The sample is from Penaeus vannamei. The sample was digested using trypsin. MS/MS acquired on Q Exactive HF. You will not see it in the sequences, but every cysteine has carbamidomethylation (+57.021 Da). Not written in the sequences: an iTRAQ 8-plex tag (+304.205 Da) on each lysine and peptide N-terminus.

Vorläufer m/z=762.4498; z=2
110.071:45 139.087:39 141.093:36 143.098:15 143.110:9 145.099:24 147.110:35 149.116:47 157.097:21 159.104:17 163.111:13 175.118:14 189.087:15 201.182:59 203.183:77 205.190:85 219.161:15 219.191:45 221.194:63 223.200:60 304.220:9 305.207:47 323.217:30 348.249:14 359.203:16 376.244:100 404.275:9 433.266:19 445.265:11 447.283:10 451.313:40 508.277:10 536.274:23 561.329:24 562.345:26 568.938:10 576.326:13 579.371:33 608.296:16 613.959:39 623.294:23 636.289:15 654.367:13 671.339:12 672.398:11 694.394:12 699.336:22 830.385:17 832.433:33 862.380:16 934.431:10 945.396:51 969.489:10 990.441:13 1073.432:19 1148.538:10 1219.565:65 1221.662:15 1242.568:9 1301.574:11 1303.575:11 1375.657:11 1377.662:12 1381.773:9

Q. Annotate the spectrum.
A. 451.313 -> y1, 579.371 -> y2, 376.244 -> b1, 447.283 -> b2, 576.326 -> b3, 832.433 -> b6, 562.345 -> y2-NH3, 348.249 -> a1, 305.207 -> intact tag

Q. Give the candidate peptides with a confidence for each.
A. AAEAANLQK
Est. probability: 99%
Could also be: none in contention

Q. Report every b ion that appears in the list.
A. b1, b2, b3 and b6.

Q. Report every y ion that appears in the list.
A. y1 and y2.

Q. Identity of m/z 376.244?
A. That's b1 at m/z 376.244, in other words the first residue (A), charge 1+.